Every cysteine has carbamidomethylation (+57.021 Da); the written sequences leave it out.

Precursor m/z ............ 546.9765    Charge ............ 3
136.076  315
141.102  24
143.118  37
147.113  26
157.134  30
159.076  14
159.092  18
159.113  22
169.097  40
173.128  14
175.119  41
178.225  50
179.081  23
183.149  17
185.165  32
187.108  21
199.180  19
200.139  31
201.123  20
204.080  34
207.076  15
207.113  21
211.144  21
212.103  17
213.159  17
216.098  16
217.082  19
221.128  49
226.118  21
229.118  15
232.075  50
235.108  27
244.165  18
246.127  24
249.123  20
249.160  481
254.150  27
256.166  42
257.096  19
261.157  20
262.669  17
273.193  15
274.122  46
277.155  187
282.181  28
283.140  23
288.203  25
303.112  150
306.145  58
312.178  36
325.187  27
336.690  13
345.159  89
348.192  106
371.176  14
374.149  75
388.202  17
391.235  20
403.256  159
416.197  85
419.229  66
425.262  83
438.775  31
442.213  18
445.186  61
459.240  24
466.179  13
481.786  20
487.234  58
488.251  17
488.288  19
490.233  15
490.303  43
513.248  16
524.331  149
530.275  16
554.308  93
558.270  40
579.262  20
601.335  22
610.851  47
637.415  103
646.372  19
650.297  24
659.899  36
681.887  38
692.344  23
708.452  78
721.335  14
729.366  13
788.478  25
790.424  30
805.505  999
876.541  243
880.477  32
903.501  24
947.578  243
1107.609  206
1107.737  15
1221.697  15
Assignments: 175.119 -> y1 +R, 312.178 -> y2 +H, 425.262 -> y3 +L, 524.331 -> y4 +V, 262.669 -> y4^2+, 637.415 -> y5 +I, 708.452 -> y6 +A, 805.505 -> y7 +P, 403.256 -> y7^2+, 876.541 -> y8 +A, 438.775 -> y8^2+, 947.578 -> y9 +A, 1107.609 -> y10 +C, 554.308 -> y10^2+, 610.851 -> y11^2+ +I, 646.372 -> y12^2+ +A, 681.887 -> y13^2+ +A, 277.155 -> b2 +LY, 348.192 -> b3 +A, 419.229 -> b4 +A, 692.344 -> b6 +IC, 788.478 -> y7-17, 249.160 -> a2, 391.235 -> a4, 141.102 -> int(AP-28), 169.097 -> int(AP), 185.165 -> int(IV-28), 204.080 -> int(CA-28), 207.113 -> int(YA-28), 213.159 -> int(IV), 232.075 -> int(CA), 235.108 -> int(YA), 246.127 -> int(IC-28), 256.166 -> int(AAI), 274.122 -> int(IC), 282.181 -> int(PAI), 303.112 -> int(CAA), 306.145 -> int(YAA), 345.159 -> int(AIC), 416.197 -> int(AAIC), 136.076 -> imm(Y)
Hits:
  LYAAICAAPAIVLHR (99%)
Precursor mass error: +0.1 ppm
Share of listed intensity explained: 76%
Measured neutral mass: 1637.908 Da

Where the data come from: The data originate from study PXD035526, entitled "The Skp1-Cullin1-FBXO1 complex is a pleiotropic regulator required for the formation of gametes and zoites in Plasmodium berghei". organism=Plasmodium berghei anka. Recorded for this sample: strain: ANKA; extract: anti-HA co-immunoprecipitation.